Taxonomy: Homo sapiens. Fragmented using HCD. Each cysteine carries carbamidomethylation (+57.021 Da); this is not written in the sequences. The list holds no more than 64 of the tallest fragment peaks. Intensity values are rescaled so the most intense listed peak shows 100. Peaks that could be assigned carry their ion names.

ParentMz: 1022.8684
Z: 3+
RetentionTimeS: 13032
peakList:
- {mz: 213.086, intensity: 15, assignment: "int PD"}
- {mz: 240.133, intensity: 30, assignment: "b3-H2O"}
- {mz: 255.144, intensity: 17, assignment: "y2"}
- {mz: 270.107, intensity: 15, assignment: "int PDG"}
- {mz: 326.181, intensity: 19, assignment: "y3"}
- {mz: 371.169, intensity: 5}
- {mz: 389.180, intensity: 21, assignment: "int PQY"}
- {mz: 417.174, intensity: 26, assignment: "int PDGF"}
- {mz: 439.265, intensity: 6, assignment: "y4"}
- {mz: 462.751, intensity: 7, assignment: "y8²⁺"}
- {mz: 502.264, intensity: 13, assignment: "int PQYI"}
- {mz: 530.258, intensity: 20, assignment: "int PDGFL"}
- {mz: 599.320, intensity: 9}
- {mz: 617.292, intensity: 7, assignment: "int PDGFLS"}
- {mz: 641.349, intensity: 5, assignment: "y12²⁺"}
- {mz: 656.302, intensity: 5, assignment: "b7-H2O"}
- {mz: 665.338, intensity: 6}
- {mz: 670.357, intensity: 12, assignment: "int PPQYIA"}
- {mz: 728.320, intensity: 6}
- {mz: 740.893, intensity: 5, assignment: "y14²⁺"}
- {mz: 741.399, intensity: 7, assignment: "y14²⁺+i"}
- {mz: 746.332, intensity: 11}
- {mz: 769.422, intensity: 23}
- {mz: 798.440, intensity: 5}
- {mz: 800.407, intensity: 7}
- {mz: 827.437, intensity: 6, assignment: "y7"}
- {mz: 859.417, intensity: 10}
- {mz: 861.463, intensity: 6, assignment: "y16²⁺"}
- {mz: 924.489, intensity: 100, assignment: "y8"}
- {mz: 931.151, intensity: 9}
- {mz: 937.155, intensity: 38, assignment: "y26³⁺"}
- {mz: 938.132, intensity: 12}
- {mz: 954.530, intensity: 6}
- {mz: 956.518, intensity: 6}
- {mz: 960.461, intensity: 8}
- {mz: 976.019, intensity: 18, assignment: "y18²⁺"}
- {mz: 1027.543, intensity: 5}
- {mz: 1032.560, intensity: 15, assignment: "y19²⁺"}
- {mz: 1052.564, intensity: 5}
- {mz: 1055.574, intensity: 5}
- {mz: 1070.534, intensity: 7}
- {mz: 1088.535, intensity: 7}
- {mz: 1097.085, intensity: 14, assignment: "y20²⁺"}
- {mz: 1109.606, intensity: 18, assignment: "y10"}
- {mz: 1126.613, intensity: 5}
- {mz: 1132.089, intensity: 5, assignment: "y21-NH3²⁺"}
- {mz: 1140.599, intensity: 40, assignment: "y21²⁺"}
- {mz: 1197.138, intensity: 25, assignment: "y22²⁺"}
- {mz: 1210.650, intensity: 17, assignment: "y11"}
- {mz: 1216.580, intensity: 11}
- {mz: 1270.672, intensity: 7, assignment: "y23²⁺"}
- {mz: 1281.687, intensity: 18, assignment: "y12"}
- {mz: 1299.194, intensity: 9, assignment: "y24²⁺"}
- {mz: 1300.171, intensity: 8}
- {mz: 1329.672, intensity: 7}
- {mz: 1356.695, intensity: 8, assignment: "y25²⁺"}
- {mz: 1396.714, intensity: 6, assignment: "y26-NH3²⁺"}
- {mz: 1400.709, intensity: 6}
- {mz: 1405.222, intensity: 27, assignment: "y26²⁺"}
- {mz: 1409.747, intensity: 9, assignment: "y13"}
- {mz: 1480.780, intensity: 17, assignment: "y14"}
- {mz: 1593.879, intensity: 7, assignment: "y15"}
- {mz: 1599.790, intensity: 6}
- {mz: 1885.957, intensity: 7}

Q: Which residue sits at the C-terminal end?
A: That is histidine (H).

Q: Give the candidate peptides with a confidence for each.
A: ASVPDGFLSELTQQLAQATGKPPQYIAVH (confidence 99%)